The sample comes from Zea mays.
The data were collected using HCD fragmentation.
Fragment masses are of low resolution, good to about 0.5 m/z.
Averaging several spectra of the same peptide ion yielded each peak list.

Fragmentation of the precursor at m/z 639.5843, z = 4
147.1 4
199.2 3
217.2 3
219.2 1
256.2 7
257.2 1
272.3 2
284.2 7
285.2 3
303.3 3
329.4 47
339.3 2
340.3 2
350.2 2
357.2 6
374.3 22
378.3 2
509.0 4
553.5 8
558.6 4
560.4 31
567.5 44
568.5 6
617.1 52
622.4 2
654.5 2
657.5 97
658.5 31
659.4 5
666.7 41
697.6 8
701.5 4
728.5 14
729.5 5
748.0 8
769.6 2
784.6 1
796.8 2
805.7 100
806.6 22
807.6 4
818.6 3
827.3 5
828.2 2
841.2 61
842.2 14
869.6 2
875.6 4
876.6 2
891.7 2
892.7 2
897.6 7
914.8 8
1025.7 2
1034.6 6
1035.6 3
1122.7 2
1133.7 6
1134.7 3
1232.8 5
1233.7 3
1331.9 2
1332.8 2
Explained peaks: 303.3 (y2+ +QR), 374.3 (y3+ +A), 560.4 (y4+ +W), 657.5 (y5+ +P), 329.4 (y5++), 728.5 (y6+ +A), 875.6 (y7+ +F), 217.2 (b2+ +SE), 701.5 (b7+), 897.6 (b9+ +PV), 1034.6 (b10+ +H), 1133.7 (b11+ +V), 567.5 (b11++), 1232.8 (b12+ +V), 617.1 (b12++), 1331.9 (b13+ +V), 666.7 (b13++), 748.0 (b14++ +Y), 805.7 (b15++ +D), 841.2 (b16++ +A), 914.8 (b17++ +F), 199.2 (b2-H2O+), 558.6 (b11-H2O++), 658.5 (y5+ M+1), 729.5 (y6+ M+1), 876.6 (y7+ M+1), 1035.6 (b10+ M+1), 1134.7 (b11+ M+1), 1233.7 (b12+ M+1), 1332.8 (b13+ M+1)
Shortlist:
1. SESALGRPVHVVVYDAFAPWAQR (99%)
Modifications: none | Theoretical neutral mass: 2554.3081 Da | Order not shown by the fragments: S1-E2, S3-R7, P8-V9, Q22-R23